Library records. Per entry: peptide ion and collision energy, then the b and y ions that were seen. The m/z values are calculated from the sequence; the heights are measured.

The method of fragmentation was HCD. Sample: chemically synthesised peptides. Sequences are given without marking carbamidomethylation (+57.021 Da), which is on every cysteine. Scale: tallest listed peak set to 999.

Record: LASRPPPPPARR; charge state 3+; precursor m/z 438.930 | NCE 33
175.119 ... 410 y1, 185.128 ... 130 b2, 214.634 ... 70 b4^2,
263.161 ... 999 b5^2, 298.685 ... 90 y5^2, 311.687 ... 839 b6^2,
347.211 ... 80 y6^2, 360.214 ... 250 b7^2, 395.738 ... 120 y7^2,
402.257 ... 50 y3, 428.262 ... 210 b4, 444.264 ... 230 y8^2,
499.310 ... 659 y4, 525.314 ... 140 b5, 565.831 ... 130 y10^2,
570.835 ... 30 b11^2, 596.363 ... 490 y5, 601.349 ... 270 y11^2,
622.367 ... 30 b6, 693.415 ... 100 y6, 719.420 ... 30 b7,
790.468 ... 30 y7

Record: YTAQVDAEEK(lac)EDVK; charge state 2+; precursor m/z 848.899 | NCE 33
147.113 ... 103 y1, 246.181 ... 139 y2, 265.118 ... 317 b2,
336.155 ... 46 b3, 361.208 ... 126 y3, 464.214 ... 193 b4,
490.251 ... 152 y4, 563.282 ... 45 b5, 690.367 ... 198 y5,
819.409 ... 223 y6, 948.452 ... 249 y7, 1019.489 ... 357 y8,
1134.516 ... 999 y9, 1233.584 ... 608 y10, 1361.643 ... 135 y11,
1432.680 ... 179 y12, 1533.728 ... 33 y13

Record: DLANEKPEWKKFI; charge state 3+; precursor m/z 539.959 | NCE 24
229.118 ... 220 b2, 279.170 ... 20 y2, 300.155 ... 40 b3,
361.223 ... 50 y5^2, 407.265 ... 20 y3, 474.271 ... 20 y7^2,
538.319 ... 30 y8^2, 602.840 ... 50 y9^2, 659.861 ... 260 y10^2,
695.380 ... 999 y11^2, 743.888 ... 20 b12^2, 897.431 ... 10 b8,
947.535 ... 40 y7

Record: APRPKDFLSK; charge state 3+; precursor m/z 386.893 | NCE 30
147.113 ... 200 y1, 169.097 ... 20 b2, 234.145 ... 420 y2,
247.652 ... 30 y4^2, 275.677 ... 30 b5^2, 305.166 ... 10 y5^2,
325.198 ... 80 b3, 333.190 ... 130 b6^2, 347.229 ... 160 y3,
406.724 ... 80 b7^2, 417.740 ... 60 y7^2, 463.266 ... 40 b8^2,
494.297 ... 170 y4, 495.790 ... 120 y8^2, 506.782 ... 30 b9^2,
544.317 ... 999 y9^2, 550.346 ... 70 b5, 609.324 ... 130 y5,
665.373 ... 90 b6, 737.419 ... 20 y6, 812.441 ... 20 b7,
834.472 ... 70 y7

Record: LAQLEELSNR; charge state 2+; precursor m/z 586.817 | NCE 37
175.119 ... 160 y1, 185.128 ... 290 b2, 289.162 ... 80 y2,
313.187 ... 360 b3, 376.194 ... 380 y3, 426.271 ... 30 b4,
489.278 ... 460 y4, 555.314 ... 10 b5, 618.321 ... 589 y5,
747.363 ... 999 y6, 860.447 ... 909 y7, 988.506 ... 260 y8,
1059.543 ... 180 y9

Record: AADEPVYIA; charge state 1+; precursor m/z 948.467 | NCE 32
143.081 ... 220 b2, 203.139 ... 80 y2, 258.108 ... 999 b3,
366.202 ... 230 y3, 387.151 ... 879 b4, 484.204 ... 629 b5,
562.324 ... 539 y5, 583.272 ... 699 b6, 746.336 ... 490 b7,
859.420 ... 70 b8

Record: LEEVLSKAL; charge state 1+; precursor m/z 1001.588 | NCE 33
243.134 ... 519 b2, 331.234 ... 280 y3, 372.177 ... 999 b3,
418.266 ... 270 y4, 471.245 ... 619 b4, 531.350 ... 160 y5,
584.329 ... 100 b5, 870.493 ... 400 b8

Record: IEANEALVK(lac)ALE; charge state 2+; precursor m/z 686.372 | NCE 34
148.060 ... 868 y1, 243.134 ... 542 b2, 261.145 ... 999 y2,
314.171 ... 261 b3, 332.182 ... 92 y3, 428.214 ... 238 b4,
520.785 ... 65 b9^2, 532.298 ... 258 y4, 556.303 ... 21 b10^2,
557.257 ... 180 b5, 628.294 ... 559 b6, 631.366 ... 34 y5,
741.378 ... 405 b7, 840.446 ... 620 b8, 1040.562 ... 141 b9,
1111.599 ... 64 b10

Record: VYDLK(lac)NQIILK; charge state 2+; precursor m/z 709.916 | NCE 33
147.113 ... 857 y1, 260.197 ... 514 y2, 263.139 ... 374 b2,
373.281 ... 328 y3, 378.166 ... 809 b3, 464.795 ... 50 y7^2,
486.365 ... 225 y4, 491.250 ... 143 b4, 521.337 ... 103 y8^2,
614.424 ... 111 y5, 691.366 ... 122 b5, 728.466 ... 691 y6,
805.409 ... 90 b6, 928.583 ... 761 y7, 933.468 ... 90 b7,
1041.667 ... 423 y8, 1046.552 ... 132 b8, 1156.694 ... 999 y9,
1319.757 ... 132 y10